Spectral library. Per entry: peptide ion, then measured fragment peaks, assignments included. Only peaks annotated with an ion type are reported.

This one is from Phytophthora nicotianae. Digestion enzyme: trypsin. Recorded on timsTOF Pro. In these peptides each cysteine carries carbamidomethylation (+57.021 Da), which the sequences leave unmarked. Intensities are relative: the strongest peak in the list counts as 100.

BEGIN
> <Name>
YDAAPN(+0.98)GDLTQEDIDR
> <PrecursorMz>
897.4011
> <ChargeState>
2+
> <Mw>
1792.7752
mass & RelativeIntensity & Annotation \\
279.0960 & 2 & b2 \\
350.1380 & 5 & b3 \\
393.1780 & 1 & a4 \\
421.1750 & 8 & b4 \\
518.2510 & 1 & y4 \\
775.3720 & 1 & y6 \\
876.4110 & 2 & y7 \\
1104.5270 & 1 & y9 \\
1161.5389 & 1 & y10 \\
1276.5740 & 1 & y11 \\
1373.6250 & 90 & y12 \\
1444.6689 & 9 & y13 \\
1515.6970 & 4 & y14 \\
1793.7910 & 100 & parent \\
END
Reliability: 0.99